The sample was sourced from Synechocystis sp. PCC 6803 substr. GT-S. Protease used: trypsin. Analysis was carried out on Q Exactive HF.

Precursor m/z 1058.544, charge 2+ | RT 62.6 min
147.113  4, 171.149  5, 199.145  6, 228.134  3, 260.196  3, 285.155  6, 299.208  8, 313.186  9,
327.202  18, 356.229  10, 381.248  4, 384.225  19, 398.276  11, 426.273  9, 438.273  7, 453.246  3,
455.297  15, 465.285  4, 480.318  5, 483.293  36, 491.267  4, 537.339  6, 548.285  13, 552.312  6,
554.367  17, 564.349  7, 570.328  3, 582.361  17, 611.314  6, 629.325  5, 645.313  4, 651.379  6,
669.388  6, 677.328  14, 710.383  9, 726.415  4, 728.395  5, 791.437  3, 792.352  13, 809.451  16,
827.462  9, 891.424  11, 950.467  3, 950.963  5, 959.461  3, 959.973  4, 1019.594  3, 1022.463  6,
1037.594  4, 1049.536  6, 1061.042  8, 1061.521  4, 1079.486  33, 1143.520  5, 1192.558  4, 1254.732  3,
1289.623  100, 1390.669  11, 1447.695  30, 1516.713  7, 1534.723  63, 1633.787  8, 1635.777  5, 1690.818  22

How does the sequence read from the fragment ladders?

Charge 2+ and m/z 1058.544 put the neutral mass of the precursor at 2115.073 Da.

Reading the y ions from the C-terminus, with water plus a proton (19.018) as the start:
y1 147.113: +128.095 = K
y2 260.196: +113.083 = L/I
y4 491.267: +231.071 = a gap (could be A + C(+57.02), in either order)
y5 548.285: +57.018 = G
y6 677.328: +129.043 = E
y7 792.352: +115.024 = D
y8 891.424: +99.072 = V
y9 1022.463: +131.039 = M
y10 1079.486: +57.023 = G
y11 1192.558: +113.072 = L/I
y12 1289.623: +97.065 = P
y13 1390.669: +101.046 = T
y14 1447.695: +57.026 = G
y15 1534.723: +87.028 = S
y16 1633.787: +99.064 = V
y17 1690.818: +57.031 = G
Subtract the last y ion from the whole peptide (MH+): 425.26 = a stretch that the mass alone does not identify

b ladder (N-terminus first), start = proton (1.007):
b2 199.145: +198.138 = perhaps V + V
b(n) 313.186: +114.041 = perhaps N, or G + G
b(n) 426.273: +113.087 = L/I
b(n) 483.293: +57.020 = G
b(n) 582.361: +99.068 = V
b(n) 669.388: +87.027 = S
b(n) 726.415: +57.027 = G
b(n) 827.462: +101.047 = T
b(n) 1037.594: +210.132 = a gap (could be L/I + P, in either order)

Together the steps give {198.138}{114.041}LGVSGTPLGMVDEG{231.071}LK, with each open stretch written as its mass. I and L are not distinguished.

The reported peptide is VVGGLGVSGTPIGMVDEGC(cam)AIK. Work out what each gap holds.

198.138 = VV (calculated 198.137)
114.041 = GG (calculated 114.043)
231.071 = C(cam)A (calculated 231.068)
Its calculated mass is 2115.070 Da, and the precursor gives 2115.073.

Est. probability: 99%
Peak annotations: 1289.623 y12+ | 1534.723 y15+ | 483.293 b6+ | 1079.486 y10+ | 1447.695 y14+ | 1690.818 y17+ | 327.202 int(VGGL) | 554.367 a7+ | 582.361 b7+ | 809.451 b10-H2O+ | 455.297 a6+ | 677.328 y6+ | 792.352 y7+ | 548.285 y5+ | 1390.669 y13+ | 891.424 y8+ | 398.276 a5+ | 827.462 b10+ | 313.186 b4+ | 426.273 b5+ | 1633.787 y16+ | 1516.713 y15-H2O+ | 564.349 b7-H2O+ | 199.145 b2+ | 1022.463 y9+ | 1049.536 precursor-H2O++ | 651.379 b8-H2O+ | 669.388 b8+ | 285.155 int(GGLG) | 171.149 a2+ | 950.963 y20-NH3++ | 147.113 y1+ | 465.285 b6-H2O+ | 1192.558 y11+ | 645.313 y12++ | 491.267 y4+ | 726.415 b9+ | 1037.594 b12+ | 260.196 y2+ | 1019.594 b12-H2O+ | 228.134 int(GGL) | 950.467 y20-H2O++